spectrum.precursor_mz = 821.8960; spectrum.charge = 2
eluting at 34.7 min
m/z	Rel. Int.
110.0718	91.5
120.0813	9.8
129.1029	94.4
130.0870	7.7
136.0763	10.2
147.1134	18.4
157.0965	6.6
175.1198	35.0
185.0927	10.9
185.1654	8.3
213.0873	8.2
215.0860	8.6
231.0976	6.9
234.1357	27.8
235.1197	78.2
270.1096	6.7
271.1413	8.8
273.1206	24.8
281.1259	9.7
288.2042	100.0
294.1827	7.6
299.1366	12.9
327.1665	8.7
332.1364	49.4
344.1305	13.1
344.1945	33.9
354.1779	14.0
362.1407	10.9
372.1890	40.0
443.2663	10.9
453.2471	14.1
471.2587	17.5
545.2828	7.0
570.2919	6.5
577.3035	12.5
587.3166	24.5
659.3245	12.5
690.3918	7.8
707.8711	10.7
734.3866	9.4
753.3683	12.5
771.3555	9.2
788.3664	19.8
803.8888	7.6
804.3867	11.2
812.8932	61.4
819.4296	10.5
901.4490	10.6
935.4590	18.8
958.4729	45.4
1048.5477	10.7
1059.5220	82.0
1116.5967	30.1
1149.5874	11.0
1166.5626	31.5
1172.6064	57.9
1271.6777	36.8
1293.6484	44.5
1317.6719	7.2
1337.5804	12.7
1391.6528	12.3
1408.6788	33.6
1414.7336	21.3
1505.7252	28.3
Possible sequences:
#1 HPDGSTLNSFPSDIR, 0.50
#2 HPDGSTLNSFPSDLR, 0.50
Annotation for the leading candidate: 110.0718 [imm(H)], 120.0813 [imm(F)], 157.0965 [internal PS-CO], 175.1198 [y1+], 185.0927 [internal PS], 213.0873 [internal PD], 235.1197 [b2+], 270.1096 [internal PDG], 288.2042 [y2+], 332.1364 [b3-H2O+], 570.2919 [y5-NH3+], 587.3166 [y5+], 734.3866 [y6+], 753.3683 [y14++], 804.3867 [y7-NH3+], 812.8932 [p-H2O++], 935.4590 [y8+], 1048.5477 [y9+], 1149.5874 [y10+], 1293.6484 [y12+], 1337.5804 [b13-H2O+], 1391.6528 [y13-NH3+], 1408.6788 [y13+], 1505.7252 [y14+]

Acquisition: Enzymatic digestion was performed using trypsin. Fragmentation used: HCD.